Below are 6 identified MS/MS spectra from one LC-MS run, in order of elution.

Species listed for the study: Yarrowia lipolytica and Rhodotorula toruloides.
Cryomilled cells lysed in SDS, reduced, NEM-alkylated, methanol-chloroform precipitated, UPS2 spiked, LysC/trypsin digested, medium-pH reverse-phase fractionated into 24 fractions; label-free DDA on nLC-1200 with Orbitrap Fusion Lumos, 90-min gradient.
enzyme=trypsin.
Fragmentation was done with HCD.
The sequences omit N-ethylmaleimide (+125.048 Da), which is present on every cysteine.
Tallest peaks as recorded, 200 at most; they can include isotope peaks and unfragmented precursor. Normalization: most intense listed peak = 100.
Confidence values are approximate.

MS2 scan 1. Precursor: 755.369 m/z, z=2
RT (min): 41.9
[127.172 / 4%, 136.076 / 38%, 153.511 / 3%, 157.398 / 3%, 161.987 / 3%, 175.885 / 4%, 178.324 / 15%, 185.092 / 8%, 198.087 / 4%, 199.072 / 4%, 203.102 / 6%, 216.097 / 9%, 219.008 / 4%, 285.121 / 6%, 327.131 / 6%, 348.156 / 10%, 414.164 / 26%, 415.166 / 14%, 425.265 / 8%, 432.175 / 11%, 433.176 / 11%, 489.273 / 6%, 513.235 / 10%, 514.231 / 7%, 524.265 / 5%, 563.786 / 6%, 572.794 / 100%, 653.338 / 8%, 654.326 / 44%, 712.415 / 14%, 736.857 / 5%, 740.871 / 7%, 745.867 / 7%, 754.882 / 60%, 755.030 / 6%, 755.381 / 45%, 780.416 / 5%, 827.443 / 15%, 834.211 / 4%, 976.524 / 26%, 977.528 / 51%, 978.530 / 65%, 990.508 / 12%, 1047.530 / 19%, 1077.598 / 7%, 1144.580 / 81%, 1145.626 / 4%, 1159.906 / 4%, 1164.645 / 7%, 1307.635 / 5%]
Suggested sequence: TTYPGYDTSVHLR (confidence 99%)
PTMs: none | Molecular formula: C67H100N18O22 | Intensity explained: 46% | Order taken from the database: T8-V10, H11-R13
Ions assigned: 572.794 = y10++, 1144.580 = y10, 654.326 = y11++, 136.076 = Imm-Y, 1047.530 = y9, 827.443 = y7, 712.415 = y6, 990.508 = y8, 433.176 = int PGYD, 348.156 = b3-H2O, 425.265 = y3, 185.092 = b2-H2O, 203.102 = b2, 563.786 = y10-H2O++, 1307.635 = y11, 524.265 = y9++

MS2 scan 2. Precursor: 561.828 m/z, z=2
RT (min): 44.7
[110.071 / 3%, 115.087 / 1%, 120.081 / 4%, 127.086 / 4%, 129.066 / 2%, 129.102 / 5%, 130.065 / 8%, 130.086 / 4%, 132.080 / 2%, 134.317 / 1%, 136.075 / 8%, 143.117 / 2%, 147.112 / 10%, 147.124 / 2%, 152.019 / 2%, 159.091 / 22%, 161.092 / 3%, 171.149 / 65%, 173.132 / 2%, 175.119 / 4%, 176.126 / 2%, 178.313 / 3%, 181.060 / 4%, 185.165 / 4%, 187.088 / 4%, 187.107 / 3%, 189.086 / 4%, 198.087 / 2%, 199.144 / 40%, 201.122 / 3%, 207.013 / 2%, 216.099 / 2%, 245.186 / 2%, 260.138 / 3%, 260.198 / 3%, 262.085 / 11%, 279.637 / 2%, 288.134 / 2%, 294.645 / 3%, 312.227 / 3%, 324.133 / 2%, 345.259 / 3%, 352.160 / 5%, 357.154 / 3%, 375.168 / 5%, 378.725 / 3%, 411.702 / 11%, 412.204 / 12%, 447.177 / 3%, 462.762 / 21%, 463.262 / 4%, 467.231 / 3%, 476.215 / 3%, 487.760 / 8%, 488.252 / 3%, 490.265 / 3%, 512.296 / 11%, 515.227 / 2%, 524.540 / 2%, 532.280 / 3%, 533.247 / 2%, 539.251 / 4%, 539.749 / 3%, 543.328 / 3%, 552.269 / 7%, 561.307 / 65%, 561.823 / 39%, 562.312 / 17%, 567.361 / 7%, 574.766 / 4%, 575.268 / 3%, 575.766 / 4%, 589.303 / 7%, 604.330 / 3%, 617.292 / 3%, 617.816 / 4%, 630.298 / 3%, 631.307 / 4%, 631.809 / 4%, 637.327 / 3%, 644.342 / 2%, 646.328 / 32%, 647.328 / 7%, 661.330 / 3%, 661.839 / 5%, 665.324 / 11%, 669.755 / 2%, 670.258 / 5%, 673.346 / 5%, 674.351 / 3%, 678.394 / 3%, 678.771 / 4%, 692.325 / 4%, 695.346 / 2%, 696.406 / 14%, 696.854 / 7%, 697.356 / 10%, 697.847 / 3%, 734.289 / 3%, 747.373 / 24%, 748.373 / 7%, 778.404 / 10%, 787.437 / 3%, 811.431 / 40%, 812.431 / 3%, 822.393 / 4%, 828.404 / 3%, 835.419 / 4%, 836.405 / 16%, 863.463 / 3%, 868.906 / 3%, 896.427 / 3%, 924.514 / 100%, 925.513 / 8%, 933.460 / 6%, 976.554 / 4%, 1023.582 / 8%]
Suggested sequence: VVLDEGHLIK (confidence 99%)
PTMs: none | Molecular formula: C51H87N13O15 | Intensity explained: 39% | Order taken from the database: G6-L8
Ions assigned: 924.514 = y8, 171.149 = a2, 811.431 = y7, 199.144 = b2, 462.762 = y8++, 696.406 = y6, 512.296 = y9++, 147.112 = y1, 925.513 = y8 13C, 1023.582 = y9, 567.361 = y5, 129.102 = y1-H2O, 130.086 = y1-NH3, 463.262 = y8++ 13C, 976.554 = b9, 110.071 = Imm-H, 678.394 = y6-H2O, 812.431 = y7 13C, 260.198 = y2, 312.227 = b3, 863.463 = b8, 324.133 = int EGH

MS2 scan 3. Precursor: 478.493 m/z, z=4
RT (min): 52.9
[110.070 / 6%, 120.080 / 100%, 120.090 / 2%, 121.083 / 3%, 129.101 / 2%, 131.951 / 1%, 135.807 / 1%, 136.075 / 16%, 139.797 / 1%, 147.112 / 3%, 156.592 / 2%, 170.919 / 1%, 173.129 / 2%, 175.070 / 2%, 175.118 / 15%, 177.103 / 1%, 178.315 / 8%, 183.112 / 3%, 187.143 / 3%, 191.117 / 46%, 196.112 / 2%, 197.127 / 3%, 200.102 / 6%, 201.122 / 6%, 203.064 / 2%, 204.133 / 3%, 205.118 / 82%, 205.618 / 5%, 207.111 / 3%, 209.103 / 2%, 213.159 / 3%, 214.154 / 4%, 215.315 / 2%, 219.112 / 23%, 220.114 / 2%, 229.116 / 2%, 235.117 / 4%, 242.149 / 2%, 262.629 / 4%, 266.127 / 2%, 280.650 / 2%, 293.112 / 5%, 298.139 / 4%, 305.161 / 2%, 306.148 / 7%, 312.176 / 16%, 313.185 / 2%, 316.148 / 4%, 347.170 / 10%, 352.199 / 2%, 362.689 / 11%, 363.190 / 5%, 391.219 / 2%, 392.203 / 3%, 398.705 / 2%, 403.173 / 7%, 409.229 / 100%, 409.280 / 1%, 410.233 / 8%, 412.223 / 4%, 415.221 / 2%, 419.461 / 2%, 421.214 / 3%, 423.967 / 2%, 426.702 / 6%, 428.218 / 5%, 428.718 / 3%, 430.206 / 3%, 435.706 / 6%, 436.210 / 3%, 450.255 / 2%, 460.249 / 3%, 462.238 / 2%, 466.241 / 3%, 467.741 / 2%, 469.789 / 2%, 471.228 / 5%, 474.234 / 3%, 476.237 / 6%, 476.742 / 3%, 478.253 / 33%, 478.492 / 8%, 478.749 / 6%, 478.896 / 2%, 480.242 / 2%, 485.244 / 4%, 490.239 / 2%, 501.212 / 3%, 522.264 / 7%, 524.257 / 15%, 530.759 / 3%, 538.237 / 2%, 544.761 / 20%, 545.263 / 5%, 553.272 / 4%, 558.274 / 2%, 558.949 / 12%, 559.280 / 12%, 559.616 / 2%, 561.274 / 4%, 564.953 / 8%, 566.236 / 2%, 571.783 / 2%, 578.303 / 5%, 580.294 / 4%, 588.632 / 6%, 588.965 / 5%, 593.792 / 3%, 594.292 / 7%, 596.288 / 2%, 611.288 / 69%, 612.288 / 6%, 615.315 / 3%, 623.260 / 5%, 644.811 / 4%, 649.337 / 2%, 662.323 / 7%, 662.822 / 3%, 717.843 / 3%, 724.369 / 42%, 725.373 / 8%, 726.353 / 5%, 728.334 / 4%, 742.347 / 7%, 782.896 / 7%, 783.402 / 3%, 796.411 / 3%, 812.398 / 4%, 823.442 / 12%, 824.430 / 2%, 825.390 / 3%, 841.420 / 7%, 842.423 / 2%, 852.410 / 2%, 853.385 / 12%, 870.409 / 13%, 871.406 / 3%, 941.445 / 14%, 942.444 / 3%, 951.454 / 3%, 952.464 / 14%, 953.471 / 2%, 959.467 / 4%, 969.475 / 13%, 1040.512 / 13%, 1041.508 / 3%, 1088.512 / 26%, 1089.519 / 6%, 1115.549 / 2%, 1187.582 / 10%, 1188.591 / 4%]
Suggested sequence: FAQIQHAYEVLSDPHR (confidence 99%)
PTMs: none | Molecular formula: C86H127N25O25 | Intensity explained: 72% | Order taken from the database: none
Ions assigned: 120.080 = Imm-F, 409.229 = y3, 205.118 = y3++, 611.288 = y5, 191.117 = a2, 724.369 = y6, 1088.512 = b9, 219.112 = b2, 544.761 = b9++, 312.176 = y2, 136.075 = Imm-Y, 524.257 = y4, 175.118 = y1, 941.445 = b8-H2O, 823.442 = y7, 362.689 = y6++, 347.170 = b3, 1187.582 = b10, 478.492 = prec++++, 564.953 = y14+++, 725.373 = y6 13C, 410.233 = y3 13C, 306.148 = y5++, 522.264 = y13+++, 594.292 = b10++, 662.323 = y11++, 782.896 = y13++, 201.122 = int LS, 1089.519 = b9 13C, 200.102 = int AQ, 588.632 = y15+++, 110.070 = Imm-H, 612.288 = y5 13C, 471.228 = b8-H2O++, 205.618 = y3++ 13C, 588.965 = y15+++ 13C, 545.263 = b9++ 13C, 293.112 = int YE, 363.190 = y6++ 13C, 726.353 = y12++, 235.117 = int PH, 959.467 = b8, 412.223 = y7++, 298.139 = int LSD-H2O, 214.154 = int QI-CO, 316.148 = int LSD, 1188.591 = b10 13C, 262.629 = y4++, 460.249 = b4, 183.112 = int LS-H2O, 796.411 = b7, 942.444 = b8-H2O 13C, 783.402 = y13++ 13C, 593.792 = y10++, 213.159 = int VL, 121.083 = Imm-F 13C, 474.234 = prec-NH3++++, 392.203 = y3-NH3, 662.822 = y11++ 13C, 717.843 = y12-NH3++, 229.116 = int EV, 480.242 = b8++, 558.274 = y9++, 1115.549 = y9, 423.967 = y14++++, 467.741 = y8-H2O++, 220.114 = b2 13C, 242.149 = int QI, 203.064 = int SD, 175.070 = int SD-CO, 156.592 = y2++, 313.185 = int AQI, 391.219 = y3-H2O, 398.705 = b7++, 173.129 = int LS-CO, 209.103 = int HA

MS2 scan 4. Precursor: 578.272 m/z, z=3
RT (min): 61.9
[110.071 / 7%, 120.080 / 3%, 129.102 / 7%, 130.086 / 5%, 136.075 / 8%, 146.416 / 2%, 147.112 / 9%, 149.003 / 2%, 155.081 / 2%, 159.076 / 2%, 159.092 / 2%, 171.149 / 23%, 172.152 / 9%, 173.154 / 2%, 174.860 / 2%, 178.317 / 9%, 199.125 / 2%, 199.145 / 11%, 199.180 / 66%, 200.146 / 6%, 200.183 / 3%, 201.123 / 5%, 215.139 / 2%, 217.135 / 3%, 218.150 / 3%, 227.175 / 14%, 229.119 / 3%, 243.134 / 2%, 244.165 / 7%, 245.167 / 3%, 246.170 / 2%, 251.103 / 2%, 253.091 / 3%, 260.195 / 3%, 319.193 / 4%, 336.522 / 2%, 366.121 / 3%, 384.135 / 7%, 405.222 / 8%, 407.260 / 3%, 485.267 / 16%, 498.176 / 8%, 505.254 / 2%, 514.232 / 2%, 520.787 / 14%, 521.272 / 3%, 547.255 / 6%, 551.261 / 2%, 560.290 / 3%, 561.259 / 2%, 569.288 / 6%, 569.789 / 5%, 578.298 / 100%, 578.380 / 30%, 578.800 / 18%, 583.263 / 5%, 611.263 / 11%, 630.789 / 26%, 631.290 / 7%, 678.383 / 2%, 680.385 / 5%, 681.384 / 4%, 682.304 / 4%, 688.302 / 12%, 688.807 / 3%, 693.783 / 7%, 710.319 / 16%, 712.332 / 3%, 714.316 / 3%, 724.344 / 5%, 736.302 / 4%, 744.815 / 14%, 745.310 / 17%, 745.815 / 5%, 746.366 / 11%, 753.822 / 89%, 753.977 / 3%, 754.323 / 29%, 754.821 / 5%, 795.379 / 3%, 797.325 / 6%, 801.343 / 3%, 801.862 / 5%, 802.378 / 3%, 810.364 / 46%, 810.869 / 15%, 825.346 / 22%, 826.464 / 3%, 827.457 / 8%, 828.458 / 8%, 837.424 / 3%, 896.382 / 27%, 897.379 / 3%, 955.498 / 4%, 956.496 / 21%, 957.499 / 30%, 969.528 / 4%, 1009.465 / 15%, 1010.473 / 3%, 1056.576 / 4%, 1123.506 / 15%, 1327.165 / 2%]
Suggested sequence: LIMDHNLADYCTAK (confidence 99%)
PTMs: only the fixed ones | Molecular formula: C75H117N19O24S2 | Intensity explained: 52% | Order taken from the database: C11-T12
Ions assigned: 753.822 = y12++, 199.180 = a2, 810.364 = y13++, 754.323 = y12++ 13C, 896.382 = y7, 630.789 = y10++, 825.346 = y6, 745.310 = y12-NH3++, 710.319 = y5, 1009.465 = y8, 810.869 = y13++ 13C, 1123.506 = y9, 744.815 = y12-H2O++, 227.175 = b2, 688.302 = y11++, 147.112 = y1, 498.176 = int MDHN, 136.075 = Imm-Y, 631.290 = y10++ 13C, 110.071 = Imm-H, 129.102 = y1-H2O, 384.135 = int MDH, 547.255 = y4, 754.821 = y12++ 13C2, 201.123 = y2-NH3, 130.086 = y1-NH3, 724.344 = b6, 745.815 = y12-NH3++ 13C, 837.424 = b7, 897.379 = y7 13C, 200.183 = a2 13C, 218.150 = y2, 688.807 = y11++ 13C, 1010.473 = y8 13C, 253.091 = int DH

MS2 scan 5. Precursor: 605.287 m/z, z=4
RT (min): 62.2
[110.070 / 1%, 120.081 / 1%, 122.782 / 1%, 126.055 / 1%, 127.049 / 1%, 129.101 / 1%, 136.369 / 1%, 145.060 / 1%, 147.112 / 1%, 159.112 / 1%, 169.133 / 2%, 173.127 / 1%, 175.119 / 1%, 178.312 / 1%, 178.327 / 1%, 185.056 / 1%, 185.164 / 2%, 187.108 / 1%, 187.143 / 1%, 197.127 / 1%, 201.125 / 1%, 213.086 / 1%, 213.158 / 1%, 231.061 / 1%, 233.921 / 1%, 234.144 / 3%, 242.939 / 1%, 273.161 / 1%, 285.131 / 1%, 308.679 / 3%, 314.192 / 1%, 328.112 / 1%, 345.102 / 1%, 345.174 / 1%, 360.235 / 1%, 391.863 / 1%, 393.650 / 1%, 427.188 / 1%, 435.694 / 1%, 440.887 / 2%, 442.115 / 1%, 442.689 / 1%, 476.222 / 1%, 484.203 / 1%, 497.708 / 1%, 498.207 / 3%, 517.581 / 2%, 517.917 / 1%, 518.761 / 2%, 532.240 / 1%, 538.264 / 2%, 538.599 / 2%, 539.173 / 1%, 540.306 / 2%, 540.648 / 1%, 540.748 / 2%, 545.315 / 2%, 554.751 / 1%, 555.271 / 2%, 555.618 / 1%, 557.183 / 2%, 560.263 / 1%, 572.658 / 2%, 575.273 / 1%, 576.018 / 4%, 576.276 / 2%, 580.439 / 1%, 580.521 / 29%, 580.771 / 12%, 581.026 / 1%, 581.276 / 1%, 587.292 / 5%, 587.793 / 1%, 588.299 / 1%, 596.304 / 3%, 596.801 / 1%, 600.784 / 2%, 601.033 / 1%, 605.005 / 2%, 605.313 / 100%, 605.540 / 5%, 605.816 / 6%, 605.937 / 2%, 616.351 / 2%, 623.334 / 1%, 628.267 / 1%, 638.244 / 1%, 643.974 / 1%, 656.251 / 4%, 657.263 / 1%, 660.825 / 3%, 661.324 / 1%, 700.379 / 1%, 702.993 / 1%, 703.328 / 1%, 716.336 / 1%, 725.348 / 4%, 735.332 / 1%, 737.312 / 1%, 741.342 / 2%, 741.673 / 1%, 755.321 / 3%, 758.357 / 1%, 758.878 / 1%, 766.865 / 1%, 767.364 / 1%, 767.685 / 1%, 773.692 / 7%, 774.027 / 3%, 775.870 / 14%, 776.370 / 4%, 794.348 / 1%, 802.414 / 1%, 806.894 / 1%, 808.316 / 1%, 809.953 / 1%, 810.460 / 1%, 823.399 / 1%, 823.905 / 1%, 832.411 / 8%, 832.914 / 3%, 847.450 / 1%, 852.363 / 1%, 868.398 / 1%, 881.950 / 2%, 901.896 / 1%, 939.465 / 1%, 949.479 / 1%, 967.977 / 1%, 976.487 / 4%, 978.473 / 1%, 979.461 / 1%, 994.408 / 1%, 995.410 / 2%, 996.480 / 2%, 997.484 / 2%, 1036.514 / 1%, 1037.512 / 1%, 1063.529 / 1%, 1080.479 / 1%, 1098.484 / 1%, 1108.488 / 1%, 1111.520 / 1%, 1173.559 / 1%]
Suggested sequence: VPDDGGDVLTEFHSFGEAGQGRK (confidence 99%)
PTMs: none | Molecular formula: C104H156N30O37 | Intensity explained: 46% | Order taken from the database: G16-E17, G19-Q20, G21-R22
Ions assigned: 580.521 = y22++++, 775.870 = y14++, 580.771 = y22++++ 13C, 832.411 = y15++, 773.692 = y22+++, 587.292 = y11++, 776.370 = y14++ 13C, 656.251 = b7, 725.348 = y13++, 774.027 = y22+++ 13C, 660.825 = y12++, 832.914 = y15++ 13C, 308.679 = y6++, 755.321 = b8, 518.761 = y10++, 996.480 = y19++, 185.164 = int VL-CO, 557.183 = int PDDGGD, 741.342 = y21+++, 545.315 = y5, 600.784 = prec-H2O++++, 440.887 = y12+++, 881.950 = y16++, 555.271 = y15+++, 616.351 = y6, 517.581 = y14+++, 169.133 = a2, 581.026 = y22++++ 13C2, 129.101 = y1-H2O, 213.086 = int PD, 110.070 = Imm-H, 1036.514 = y10, 213.158 = int VL, 868.398 = b9, 273.161 = y5++, 328.112 = int PDD, 702.993 = y20+++, 661.324 = y12++ 13C, 741.673 = y21+++ 13C, 766.865 = y14-H2O++, 587.793 = y11++ 13C, 802.414 = y8, 735.332 = b14++, 391.863 = y11+++, 949.479 = y9, 901.896 = b17++, 716.336 = y13-H2O++, 967.977 = y18++, 360.235 = y3, 147.112 = y1, 703.328 = y20+++ 13C, 638.244 = b7-H2O, 120.081 = Imm-F, 767.364 = y14-H2O++ 13C, 197.127 = b2, 737.312 = b8-H2O, 1098.484 = b11, 484.203 = b5, 823.399 = y15-H2O++, 939.465 = y17++, 823.905 = y15-H2O++ 13C, 231.061 = int DD, 601.033 = prec-NH3++++, 1080.479 = b11-H2O, 588.299 = y11++ 13C2, 517.917 = y14+++ 13C, 581.276 = y22++++ 13C3, 1037.512 = y10 13C, 345.102 = int DDGG

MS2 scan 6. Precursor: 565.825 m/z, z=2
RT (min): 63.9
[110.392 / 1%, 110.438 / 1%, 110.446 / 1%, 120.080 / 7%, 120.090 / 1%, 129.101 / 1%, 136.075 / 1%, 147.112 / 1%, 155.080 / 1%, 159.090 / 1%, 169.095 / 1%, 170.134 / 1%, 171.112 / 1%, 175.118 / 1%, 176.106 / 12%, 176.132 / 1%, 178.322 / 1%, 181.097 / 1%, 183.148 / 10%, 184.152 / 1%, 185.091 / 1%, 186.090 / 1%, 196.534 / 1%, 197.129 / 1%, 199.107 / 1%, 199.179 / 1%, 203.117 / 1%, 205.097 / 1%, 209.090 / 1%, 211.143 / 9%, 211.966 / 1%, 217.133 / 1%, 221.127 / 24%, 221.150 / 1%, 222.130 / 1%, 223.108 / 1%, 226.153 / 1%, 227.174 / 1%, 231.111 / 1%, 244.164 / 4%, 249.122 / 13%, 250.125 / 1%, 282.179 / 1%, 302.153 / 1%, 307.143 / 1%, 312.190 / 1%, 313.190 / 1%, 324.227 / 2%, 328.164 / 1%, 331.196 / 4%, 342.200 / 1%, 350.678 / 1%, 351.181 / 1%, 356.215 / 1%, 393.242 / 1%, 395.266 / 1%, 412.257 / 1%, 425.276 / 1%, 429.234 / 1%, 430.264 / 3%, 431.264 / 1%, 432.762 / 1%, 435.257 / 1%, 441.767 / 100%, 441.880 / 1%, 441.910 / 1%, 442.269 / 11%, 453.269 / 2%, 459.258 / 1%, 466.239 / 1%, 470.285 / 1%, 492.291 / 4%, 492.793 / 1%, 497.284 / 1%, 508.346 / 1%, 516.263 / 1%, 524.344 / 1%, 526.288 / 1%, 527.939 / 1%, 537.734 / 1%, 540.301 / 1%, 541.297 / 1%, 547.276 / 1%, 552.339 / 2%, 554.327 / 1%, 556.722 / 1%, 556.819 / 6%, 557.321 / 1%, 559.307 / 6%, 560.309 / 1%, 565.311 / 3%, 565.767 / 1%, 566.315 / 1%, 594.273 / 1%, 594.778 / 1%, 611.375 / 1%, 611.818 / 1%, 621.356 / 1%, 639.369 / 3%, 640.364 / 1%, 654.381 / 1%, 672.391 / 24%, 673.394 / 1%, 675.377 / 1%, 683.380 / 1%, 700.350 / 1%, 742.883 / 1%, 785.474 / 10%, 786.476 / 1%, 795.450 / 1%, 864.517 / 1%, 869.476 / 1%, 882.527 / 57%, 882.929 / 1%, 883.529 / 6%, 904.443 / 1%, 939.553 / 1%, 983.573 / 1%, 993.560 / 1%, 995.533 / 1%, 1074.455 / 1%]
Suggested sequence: FTPLLEVSPK (confidence 99%)
PTMs: none | Molecular formula: C54H87N11O15 | Intensity explained: 89% | Order taken from the database: none
Ions assigned: 441.767 = y8++, 882.527 = y8, 672.391 = y6, 221.127 = a2, 249.122 = b2, 442.269 = y8++ 13C, 785.474 = y7, 183.148 = int PL-CO, 211.143 = int PL, 120.080 = Imm-F, 559.307 = y5, 556.819 = prec-H2O++, 883.529 = y8 13C, 331.196 = y3, 244.164 = y2, 492.291 = y9++, 430.264 = y4, 639.369 = int PLLEVS, 453.269 = int PLLE, 324.227 = int PLL, 552.339 = int PLLEV, 673.394 = y6 13C, 983.573 = y9, 557.321 = prec-H2O++ 13C, 432.762 = y8-H2O++, 147.112 = y1, 328.164 = b3-H2O, 226.153 = y2-H2O, 786.476 = y7 13C, 864.517 = y8-H2O, 129.101 = y1-H2O, 492.793 = y9++ 13C, 199.179 = int LL-CO, 541.297 = y5-H2O, 250.125 = b2 13C, 429.234 = int LEVS, 554.327 = b5-H2O, 227.174 = int LL, 222.130 = a2 13C, 393.242 = y7++, 459.258 = b4, 342.200 = int LEV, 312.190 = int TPL, 431.264 = a4, 231.111 = b2-H2O, 425.276 = int TPLL, 683.380 = b6-H2O, 199.107 = int TP, 869.476 = b8-H2O, 412.257 = y4-H2O, 184.152 = int PL-CO 13C, 181.097 = int TP-H2O, 560.309 = y5 13C, 171.112 = int TP-CO, 654.381 = y6-H2O, 356.215 = int LLE, 313.190 = int TPL 13C, 185.091 = int SP